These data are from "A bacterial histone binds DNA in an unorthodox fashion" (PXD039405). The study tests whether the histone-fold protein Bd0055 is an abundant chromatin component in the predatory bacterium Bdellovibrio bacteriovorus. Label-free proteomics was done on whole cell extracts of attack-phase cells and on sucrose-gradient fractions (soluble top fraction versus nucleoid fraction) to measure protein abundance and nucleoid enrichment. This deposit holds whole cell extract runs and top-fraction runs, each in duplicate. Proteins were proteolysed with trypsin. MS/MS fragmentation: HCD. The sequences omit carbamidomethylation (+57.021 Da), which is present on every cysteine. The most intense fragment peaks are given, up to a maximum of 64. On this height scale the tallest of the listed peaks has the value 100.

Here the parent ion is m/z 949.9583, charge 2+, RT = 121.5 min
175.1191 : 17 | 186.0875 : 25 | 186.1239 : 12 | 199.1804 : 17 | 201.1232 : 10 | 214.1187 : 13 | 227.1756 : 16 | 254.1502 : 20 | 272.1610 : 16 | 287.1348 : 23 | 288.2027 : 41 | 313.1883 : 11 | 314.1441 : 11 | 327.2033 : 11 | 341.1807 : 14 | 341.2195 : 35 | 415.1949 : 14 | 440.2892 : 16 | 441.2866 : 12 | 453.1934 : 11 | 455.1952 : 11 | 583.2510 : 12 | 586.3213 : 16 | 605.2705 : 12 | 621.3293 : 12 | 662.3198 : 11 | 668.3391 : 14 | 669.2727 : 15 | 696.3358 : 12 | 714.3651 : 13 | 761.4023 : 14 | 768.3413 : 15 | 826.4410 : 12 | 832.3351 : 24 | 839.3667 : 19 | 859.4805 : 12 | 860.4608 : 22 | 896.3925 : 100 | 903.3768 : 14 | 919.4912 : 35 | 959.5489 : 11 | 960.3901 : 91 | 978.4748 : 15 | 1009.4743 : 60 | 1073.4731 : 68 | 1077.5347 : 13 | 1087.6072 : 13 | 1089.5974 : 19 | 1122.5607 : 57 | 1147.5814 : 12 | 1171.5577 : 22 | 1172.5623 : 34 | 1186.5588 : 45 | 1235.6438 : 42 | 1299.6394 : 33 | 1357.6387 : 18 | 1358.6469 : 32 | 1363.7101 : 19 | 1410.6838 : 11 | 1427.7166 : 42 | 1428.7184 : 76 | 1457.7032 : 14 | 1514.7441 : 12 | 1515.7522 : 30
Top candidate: GQTGQQLLLGAYSEM(ox)MR (50%); alternatively GQTGQQLLLGAYSEMM(ox)R (45%)
Protein match: succinate dehydrogenase (sdhA, A0A150WD54)
Precursor neutral mass: 1897.902 Da
Fragment assignments (best match):
m/z 175.1191: y1
m/z 453.1934: y3
m/z 669.2727: y5
m/z 832.3351: y6
m/z 903.3768: y7
m/z 960.3901: y8
m/z 1073.4731: y9
m/z 1186.5588: y10
m/z 1299.6394: y11
m/z 1427.7166: y12
m/z 714.3651: y12(2+)
m/z 186.0875: b2
m/z 287.1348: b3
m/z 826.4410: b8
m/z 605.2705: y5-CH4SO
m/z 839.3667: y7-CH4SO
m/z 896.3925: y8-CH4SO
m/z 1009.4743: y9-CH4SO
m/z 1122.5607: y10-CH4SO
m/z 1235.6438: y11-CH4SO
m/z 1363.7101: y12-CH4SO
m/z 1410.6838: y12-NH3
m/z 455.1952: b5-NH3
m/z 583.2510: b6-NH3
m/z 696.3358: b7-NH3
m/z 1428.7184: b14-H2O
m/z 314.1441: int. GQQ
m/z 415.1949: int. QTGQ